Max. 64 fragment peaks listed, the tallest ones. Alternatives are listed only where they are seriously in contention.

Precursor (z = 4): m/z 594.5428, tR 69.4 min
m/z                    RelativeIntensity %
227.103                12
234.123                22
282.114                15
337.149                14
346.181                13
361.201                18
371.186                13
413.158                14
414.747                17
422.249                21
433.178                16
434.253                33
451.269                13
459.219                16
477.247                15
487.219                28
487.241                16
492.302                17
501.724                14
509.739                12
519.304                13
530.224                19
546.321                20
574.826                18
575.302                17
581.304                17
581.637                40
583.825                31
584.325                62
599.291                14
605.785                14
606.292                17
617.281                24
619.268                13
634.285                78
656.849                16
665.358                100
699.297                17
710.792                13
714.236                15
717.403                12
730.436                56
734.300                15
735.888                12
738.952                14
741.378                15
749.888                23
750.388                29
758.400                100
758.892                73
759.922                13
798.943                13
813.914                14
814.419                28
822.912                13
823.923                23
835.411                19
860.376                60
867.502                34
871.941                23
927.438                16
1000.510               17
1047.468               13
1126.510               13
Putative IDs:
1. DKNEFPEWYEGLHK[Carbamidomethyl]ALWR	70%
Precursor neutral mass: 2374.142 Da
Peak annotations: y2 at 361.201, y5 at 730.436, y6 at 867.502, y6^2+ at 434.253, y8^2+ at 519.304, y9^2+ at 583.825, y10^2+ at 665.358, y11^2+ at 758.400, y12^2+ at 822.912, y13^3+ at 581.304, b4 at 487.219, b5 at 634.285, b7 at 860.376, y9-H2O^2+ at 574.826, y9-NH3^2+ at 575.302, y10-NH3^2+ at 656.849, y11-NH3^2+ at 749.888, y12-H2O^2+ at 813.914, y12-NH3^2+ at 814.419, y15-H2O^2+ at 1000.510, b2-NH3 at 227.103, a4 at 459.219, a5 at 606.292, y11-NH3^2+ 13C at 750.388

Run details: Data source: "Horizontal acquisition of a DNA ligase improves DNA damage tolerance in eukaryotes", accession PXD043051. Biological source: Adineta vaga. Recorded for this sample: material: whole animal soluble protein extract. For digestion, trypsin was used. Spectra were acquired on timsTOF Pro.